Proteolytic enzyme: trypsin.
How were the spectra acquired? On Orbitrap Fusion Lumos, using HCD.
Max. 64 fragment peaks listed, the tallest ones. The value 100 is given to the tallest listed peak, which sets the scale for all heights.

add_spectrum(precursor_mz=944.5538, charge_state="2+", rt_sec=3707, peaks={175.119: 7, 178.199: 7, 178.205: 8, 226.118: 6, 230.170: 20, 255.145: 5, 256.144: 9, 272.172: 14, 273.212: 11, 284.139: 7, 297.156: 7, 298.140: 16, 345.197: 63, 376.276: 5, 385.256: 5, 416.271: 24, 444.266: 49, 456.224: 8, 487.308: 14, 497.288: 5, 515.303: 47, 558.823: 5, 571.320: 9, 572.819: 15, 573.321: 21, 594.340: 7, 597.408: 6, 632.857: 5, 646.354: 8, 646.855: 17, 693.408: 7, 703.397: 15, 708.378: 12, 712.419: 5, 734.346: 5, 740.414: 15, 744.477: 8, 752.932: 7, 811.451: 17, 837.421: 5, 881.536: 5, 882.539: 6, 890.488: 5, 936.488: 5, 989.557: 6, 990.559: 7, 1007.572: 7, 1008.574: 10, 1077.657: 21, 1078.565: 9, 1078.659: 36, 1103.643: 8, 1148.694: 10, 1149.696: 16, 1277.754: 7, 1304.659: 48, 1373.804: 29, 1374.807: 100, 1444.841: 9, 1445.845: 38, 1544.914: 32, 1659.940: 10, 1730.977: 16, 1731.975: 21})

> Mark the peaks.
345.197  b1
444.266  b2
515.303  b3
1373.804  y12
416.271  a2
1077.657  y9
573.321  b9(2+)+i
230.170  cleaved tag
811.451  b6
572.819  b9(2+)
740.414  b5
272.172  y2
487.308  a3
1148.694  y10
1444.841  y13
646.354  b10(2+)
744.477  y6
1007.572  b8
693.408  internal PVHFLV
594.340  b4-H2O
990.559  b8-H2O+i
297.156  internal APQ
175.119  y1
597.408  y5
989.557  b8-H2O
226.118  internal PQ
712.419  a5
890.488  b7-H2O
385.256  y3
255.145  y2-NH3
497.288  b3-H2O
881.536  y7

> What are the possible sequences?
* [TMT6plex]-DVAPQAPVHFLVIPR [very strong, 99%]